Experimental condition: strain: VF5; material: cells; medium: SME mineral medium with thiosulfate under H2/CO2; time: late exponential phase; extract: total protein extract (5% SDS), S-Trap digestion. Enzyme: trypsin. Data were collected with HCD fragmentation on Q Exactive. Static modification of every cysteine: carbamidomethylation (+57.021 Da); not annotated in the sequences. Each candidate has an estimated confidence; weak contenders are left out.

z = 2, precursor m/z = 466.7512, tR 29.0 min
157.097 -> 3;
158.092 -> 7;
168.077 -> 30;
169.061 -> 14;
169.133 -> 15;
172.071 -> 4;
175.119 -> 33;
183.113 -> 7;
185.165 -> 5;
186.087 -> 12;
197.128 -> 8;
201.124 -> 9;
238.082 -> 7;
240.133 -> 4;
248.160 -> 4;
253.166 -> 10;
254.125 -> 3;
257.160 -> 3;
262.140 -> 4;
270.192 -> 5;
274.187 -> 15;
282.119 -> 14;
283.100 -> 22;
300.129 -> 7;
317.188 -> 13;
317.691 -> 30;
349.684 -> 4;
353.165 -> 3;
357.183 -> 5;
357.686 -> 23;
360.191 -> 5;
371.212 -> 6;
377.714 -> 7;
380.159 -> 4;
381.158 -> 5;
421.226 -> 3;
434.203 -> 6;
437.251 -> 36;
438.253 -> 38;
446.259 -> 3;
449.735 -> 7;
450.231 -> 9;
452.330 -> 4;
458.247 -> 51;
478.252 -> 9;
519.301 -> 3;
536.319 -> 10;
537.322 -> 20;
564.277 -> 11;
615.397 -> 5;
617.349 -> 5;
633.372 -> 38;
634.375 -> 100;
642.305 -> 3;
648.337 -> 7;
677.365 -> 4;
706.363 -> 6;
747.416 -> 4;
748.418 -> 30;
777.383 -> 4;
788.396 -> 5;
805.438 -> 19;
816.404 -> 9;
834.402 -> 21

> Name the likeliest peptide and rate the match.
QGNPVYVR
Confidence: 99%

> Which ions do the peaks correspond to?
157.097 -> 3 [none];
158.092 -> 7 [a2];
168.077 -> 30 [b2-H2O];
169.061 -> 14 [b2-NH3];
169.133 -> 15 [none];
172.071 -> 4 [none];
175.119 -> 33 [y1];
183.113 -> 7 [none];
185.165 -> 5 [none];
186.087 -> 12 [b2];
197.128 -> 8 [none];
201.124 -> 9 [none];
238.082 -> 7 [none];
240.133 -> 4 [none];
248.160 -> 4 [none];
253.166 -> 10 [none];
254.125 -> 3 [none];
257.160 -> 3 [y2-NH3];
262.140 -> 4 [none];
270.192 -> 5 [none];
274.187 -> 15 [y2];
282.119 -> 14 [b3-H2O];
283.100 -> 22 [b3-NH3];
300.129 -> 7 [b3];
317.188 -> 13 [y5 2+];
317.691 -> 30 [none];
349.684 -> 4 [none];
353.165 -> 3 [none];
357.183 -> 5 [none];
357.686 -> 23 [none];
360.191 -> 5 [internal-PVY];
371.212 -> 6 [none];
377.714 -> 7 [none];
380.159 -> 4 [b4-NH3];
381.158 -> 5 [none];
421.226 -> 3 [none];
434.203 -> 6 [none];
437.251 -> 36 [y3];
438.253 -> 38 [none];
446.259 -> 3 [none];
449.735 -> 7 [none];
450.231 -> 9 [none];
452.330 -> 4 [none];
458.247 -> 51 [none];
478.252 -> 9 [none];
519.301 -> 3 [none];
536.319 -> 10 [y4];
537.322 -> 20 [none];
564.277 -> 11 [none];
615.397 -> 5 [none];
617.349 -> 5 [none];
633.372 -> 38 [y5];
634.375 -> 100 [none];
642.305 -> 3 [none];
648.337 -> 7 [none];
677.365 -> 4 [none];
706.363 -> 6 [none];
747.416 -> 4 [y6];
748.418 -> 30 [none];
777.383 -> 4 [none];
788.396 -> 5 [none];
805.438 -> 19 [none];
816.404 -> 9 [none];
834.402 -> 21 [none]

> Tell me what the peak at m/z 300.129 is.
Ion b3 is the peak at m/z 300.129: the first 3 residues (QGN), charge 1+.

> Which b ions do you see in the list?
b2 and b3.